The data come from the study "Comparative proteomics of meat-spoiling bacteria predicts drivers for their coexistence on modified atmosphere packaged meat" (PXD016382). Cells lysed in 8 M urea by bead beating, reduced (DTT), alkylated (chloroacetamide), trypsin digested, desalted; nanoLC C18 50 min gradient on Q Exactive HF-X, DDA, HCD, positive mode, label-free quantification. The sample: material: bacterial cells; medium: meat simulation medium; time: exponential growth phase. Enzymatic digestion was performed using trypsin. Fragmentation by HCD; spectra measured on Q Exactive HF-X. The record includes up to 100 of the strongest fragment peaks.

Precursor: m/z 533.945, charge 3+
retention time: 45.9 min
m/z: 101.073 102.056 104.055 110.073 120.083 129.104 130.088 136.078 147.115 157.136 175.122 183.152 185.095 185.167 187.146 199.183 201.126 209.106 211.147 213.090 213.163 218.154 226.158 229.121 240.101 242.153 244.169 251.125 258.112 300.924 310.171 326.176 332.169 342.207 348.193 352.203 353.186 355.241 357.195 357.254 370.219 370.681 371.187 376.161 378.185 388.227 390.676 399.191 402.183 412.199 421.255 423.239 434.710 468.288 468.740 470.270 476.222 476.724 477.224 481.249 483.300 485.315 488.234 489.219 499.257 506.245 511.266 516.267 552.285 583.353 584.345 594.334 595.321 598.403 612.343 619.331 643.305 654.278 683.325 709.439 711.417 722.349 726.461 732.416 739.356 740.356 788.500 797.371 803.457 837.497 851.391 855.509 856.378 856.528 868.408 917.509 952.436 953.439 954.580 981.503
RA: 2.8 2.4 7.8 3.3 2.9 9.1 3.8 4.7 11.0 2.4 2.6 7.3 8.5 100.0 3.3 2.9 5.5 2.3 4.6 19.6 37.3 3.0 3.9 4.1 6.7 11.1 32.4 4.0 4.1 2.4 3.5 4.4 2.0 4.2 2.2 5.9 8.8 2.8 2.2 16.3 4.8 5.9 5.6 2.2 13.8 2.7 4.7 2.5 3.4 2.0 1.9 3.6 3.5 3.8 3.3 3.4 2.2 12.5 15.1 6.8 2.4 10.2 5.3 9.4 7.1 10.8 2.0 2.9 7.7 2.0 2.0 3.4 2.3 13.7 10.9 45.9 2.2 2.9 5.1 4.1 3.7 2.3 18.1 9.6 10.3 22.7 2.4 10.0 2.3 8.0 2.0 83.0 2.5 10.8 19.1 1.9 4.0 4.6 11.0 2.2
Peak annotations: imm Q 101.073, imm E 102.056, imm M 104.055, imm H 110.073, y1-H2O 129.104, y1-NH3 130.088, y1 147.115, a2 187.146, y2-NH3 201.126, y2 218.154, y5²⁺ 310.171, b3 352.203, ILQ internal 355.241, y3 378.185, b7-NH3²⁺ 390.676, b7²⁺ 399.191, LQC(+57.02) internal 402.183, b4 423.239, b8²⁺ 434.710, y4-H2O 488.234, y4-NH3 489.219, y4 506.245, y9-NH3²⁺ 516.267, b5 552.285, y5 619.331, b6 683.325, y6 732.416, b7 797.371, y7 803.457, b8-NH3 851.391, b8 868.408, y8 917.509, b9 981.503
Peptide: TIHAEMNAILQC(+57.02)AK (confidence 0.99)
Modifications: carbamidomethylation on C12; Calculated monoisotopic mass: 1598.7909 Da; Backbone bonds with an ion: 11 of 13; Neutral mass: 1598.813 Da; Residues whose order the peaks leave open: T1-H3
Probable co-eluting peptide: LVEQLQLPK, 2+, precursor 534.33. Ions: b2 213.163, y2 244.169, b3 342.207, y3 357.254, b4 470.270, y4 485.315, b5 583.353, y5 598.403, b6 711.417, y6 726.461, y7 855.509, y8 954.580